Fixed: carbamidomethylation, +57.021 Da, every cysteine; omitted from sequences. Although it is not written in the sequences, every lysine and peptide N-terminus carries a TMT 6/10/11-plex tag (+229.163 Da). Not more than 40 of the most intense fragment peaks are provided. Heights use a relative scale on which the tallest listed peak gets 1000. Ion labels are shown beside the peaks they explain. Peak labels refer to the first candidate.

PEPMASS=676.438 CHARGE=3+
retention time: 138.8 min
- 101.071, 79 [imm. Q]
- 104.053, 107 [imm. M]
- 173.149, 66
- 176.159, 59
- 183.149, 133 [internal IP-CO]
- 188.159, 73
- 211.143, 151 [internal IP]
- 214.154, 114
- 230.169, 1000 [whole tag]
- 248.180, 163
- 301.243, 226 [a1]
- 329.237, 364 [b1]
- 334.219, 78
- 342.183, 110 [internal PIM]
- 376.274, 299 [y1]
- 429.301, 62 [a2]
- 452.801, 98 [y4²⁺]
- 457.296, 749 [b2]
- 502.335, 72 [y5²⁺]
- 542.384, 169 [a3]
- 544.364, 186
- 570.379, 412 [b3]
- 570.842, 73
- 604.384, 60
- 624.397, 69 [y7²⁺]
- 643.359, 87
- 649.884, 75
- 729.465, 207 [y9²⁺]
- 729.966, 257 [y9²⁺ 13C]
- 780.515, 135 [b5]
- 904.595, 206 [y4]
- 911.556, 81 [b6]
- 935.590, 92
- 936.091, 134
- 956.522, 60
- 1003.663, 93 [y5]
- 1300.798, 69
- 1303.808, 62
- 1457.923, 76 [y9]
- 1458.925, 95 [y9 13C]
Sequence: VQIPIMLVGNKK
Confidence: 99%
Modifications: only the fixed ones; Explained intensity: 78%; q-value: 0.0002; From protein: GTP-binding protein Rheb (Rheb, Q921J2); Observed mass: 2026.292 Da

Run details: The sample was prepared from Mus musculus. Lysis in urea, Lys-C/trypsin digestion, TMT10plex labelling, pooled, basic pH reverse-phase fractionation into 18 fractions, nanoLC-MS/MS on Q Exactive Plus, data-dependent acquisition. Recorded for this sample: material: primary lung fibroblasts; tmt channels: control, hypoosmotic, hyperosmotic, low temperature, high temperature (duplicates) mixed in one run. Digestion: trypsin. Fragmented by HCD.